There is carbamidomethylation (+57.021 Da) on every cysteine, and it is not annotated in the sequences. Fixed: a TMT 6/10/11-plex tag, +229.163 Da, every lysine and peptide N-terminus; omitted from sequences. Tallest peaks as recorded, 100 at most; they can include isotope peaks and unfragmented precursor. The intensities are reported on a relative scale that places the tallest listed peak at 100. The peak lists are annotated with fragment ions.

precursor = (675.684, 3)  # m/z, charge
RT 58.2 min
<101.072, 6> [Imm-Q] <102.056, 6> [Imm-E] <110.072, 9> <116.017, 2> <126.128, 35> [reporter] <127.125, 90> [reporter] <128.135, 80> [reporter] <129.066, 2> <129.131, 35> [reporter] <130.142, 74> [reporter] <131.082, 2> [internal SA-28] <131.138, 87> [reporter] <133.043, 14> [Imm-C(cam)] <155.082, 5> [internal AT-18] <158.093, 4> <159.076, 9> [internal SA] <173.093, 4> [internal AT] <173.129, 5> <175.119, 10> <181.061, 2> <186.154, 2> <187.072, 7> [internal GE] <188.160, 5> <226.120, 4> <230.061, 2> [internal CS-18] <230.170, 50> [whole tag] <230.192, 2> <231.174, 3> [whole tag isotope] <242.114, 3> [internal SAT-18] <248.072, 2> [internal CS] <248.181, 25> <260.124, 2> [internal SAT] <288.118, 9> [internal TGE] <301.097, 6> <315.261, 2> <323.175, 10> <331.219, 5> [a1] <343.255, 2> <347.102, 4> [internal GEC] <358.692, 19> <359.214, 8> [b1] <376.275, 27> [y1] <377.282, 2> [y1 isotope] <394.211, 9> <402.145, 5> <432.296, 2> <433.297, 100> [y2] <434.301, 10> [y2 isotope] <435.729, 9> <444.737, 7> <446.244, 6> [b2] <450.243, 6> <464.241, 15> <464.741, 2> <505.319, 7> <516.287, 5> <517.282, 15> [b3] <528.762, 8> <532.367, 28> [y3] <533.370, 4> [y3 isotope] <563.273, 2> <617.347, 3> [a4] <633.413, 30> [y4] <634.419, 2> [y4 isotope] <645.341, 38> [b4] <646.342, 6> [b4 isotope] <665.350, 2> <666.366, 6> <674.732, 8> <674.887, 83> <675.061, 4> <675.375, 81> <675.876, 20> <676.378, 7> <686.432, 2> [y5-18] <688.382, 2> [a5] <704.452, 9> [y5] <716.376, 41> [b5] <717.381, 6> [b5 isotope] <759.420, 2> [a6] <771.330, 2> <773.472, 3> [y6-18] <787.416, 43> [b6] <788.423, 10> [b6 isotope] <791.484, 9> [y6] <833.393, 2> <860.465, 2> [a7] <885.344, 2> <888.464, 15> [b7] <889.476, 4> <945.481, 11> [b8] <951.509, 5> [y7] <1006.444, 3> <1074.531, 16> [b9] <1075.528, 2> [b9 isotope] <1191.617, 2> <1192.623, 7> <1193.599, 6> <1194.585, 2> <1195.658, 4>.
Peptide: ESAQAATGECSATVGK
Probability: 99%
Calculated monoisotopic mass: 2024.0250 Da; Source protein: Cystatin kininogen-type domain-containing protein (KNG1, A0ABI7ZEX4); Protein positions: 98-113; Protein's organism: Felis catus

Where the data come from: Source species: Felis catus. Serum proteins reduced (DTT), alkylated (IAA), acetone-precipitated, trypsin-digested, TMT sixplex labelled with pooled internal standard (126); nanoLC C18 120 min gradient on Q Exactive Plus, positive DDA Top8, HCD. Sample conditions: material: serum. Enzyme: trypsin.